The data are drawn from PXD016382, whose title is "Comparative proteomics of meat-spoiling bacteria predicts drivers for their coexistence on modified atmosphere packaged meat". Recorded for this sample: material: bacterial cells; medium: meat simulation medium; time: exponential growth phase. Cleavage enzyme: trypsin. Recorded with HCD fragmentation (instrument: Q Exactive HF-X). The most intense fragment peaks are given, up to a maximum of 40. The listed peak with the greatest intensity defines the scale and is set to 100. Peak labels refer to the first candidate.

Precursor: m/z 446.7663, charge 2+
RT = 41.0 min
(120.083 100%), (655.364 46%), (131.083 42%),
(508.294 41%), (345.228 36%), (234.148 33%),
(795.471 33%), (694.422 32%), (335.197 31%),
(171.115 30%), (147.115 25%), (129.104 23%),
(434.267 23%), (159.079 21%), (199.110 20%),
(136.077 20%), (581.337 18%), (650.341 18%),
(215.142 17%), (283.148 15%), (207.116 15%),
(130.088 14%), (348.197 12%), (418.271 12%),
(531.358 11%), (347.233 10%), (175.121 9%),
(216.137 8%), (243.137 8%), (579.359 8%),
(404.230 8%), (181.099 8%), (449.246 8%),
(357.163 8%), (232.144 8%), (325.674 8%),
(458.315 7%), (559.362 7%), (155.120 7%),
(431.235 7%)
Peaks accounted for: y1 +K at 147.115, y2 +S at 234.148, y3 +L at 347.233, y4 +A at 418.271, y5 +L at 531.358, y6 +Y at 694.422, y7 +T at 795.471, b2 +PT at 199.110, y1-H2O at 129.104, y1-NH3 at 130.088, y2-H2O at 216.137, b2-H2O at 181.099, a2 at 171.115, int YLA at 348.197, int TYLA at 449.246, immonium Y at 136.077
Rank 1: PTYLALSK [confident, 99%]
Molecular formula: C42H69N9O12 | Monoisotopic mass: 891.5066 Da | Explained intensity: 37% | Bonds covered: 7 of 7 | Neutral mass: 891.518 Da | Specificity: one end was not made by the enzyme | Order taken from the database: none